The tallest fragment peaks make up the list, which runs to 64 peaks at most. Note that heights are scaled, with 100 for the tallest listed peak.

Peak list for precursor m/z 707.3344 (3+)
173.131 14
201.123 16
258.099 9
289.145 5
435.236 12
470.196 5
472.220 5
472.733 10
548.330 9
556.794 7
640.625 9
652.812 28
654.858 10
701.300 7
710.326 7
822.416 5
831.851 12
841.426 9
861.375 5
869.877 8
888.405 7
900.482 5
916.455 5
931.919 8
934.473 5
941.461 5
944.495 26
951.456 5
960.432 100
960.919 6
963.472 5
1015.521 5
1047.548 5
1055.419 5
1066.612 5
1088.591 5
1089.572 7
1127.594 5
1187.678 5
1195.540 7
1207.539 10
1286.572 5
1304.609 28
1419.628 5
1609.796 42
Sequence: TVGSLNEDPC(cam)IEPC(cam)LC(cam)KK (almost certain)
Molecular formula: C87H146N24O31S3; Matched intensity: 54%; Cleavages seen: 10 of 17; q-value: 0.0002; Protein's organism: Mus musculus; Neutral mass: 2118.981 Da
Ion assignments: 173.131 (a2); 201.123 (b2); 435.236 (y3); 548.330 (y4); 640.625 (y16+++); 652.812 (y10++); 710.326 (y11++); 831.851 (y13++); 888.405 (y14++); 916.455 (y7-H2O); 931.919 (y15++); 960.432 (y16++); 1047.548 (y8); 1207.539 (y9); 1304.609 (y10); 1419.628 (y11)

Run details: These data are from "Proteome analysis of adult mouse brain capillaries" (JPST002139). Derived from Mus musculus. The study sets up a method to isolate brain capillaries from a single mouse brain for proteomic analysis of the blood-brain barrier. This deposit holds the adult mouse data: brain capillary fractions and whole brain lysates, later compared with neonatal capillary fractions. Proteins were cut into peptides with trypsin. The experiment used TripleTOF 5600 as its mass spectrometer.